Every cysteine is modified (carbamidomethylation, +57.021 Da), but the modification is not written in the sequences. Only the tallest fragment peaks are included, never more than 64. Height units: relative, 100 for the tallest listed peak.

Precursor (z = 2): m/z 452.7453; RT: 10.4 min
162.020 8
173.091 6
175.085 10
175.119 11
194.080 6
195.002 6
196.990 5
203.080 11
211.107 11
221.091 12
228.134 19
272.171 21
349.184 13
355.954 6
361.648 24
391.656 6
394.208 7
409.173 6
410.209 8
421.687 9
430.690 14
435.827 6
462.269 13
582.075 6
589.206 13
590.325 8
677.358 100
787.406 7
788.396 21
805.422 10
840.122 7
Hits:
1. VQSQISSR (firm)
Formula: C36H65N13O14
Monoisotopic mass: 903.4774 Da
Mass error: -1.5 ppm
Matched intensity: 54%
Observed mass: 903.476 Da
Residues the ladder does not order: none
Peak labels: 175.119 -> y1+, 211.107 -> b2-NH3+, 228.134 -> b2+, 349.184 -> y3+, 394.208 -> y7-H2O++, 462.269 -> y4+, 590.325 -> y5+, 677.358 -> y6+, 787.406 -> y7-H2O+, 788.396 -> y7-NH3+, 805.422 -> y7+

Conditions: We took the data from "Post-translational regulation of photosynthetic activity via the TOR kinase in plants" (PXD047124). Organism(s): Nicotiana benthamiana. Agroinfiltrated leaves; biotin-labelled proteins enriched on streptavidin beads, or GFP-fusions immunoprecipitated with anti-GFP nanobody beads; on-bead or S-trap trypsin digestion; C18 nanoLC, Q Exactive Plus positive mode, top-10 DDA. Sample conditions: material: leaf; treatment: biotin labelling; time: 30 min; extract: streptavidin enrichment of biotinylated proteins. Proteins were proteolysed with trypsin. Fragmentation was done with HCD.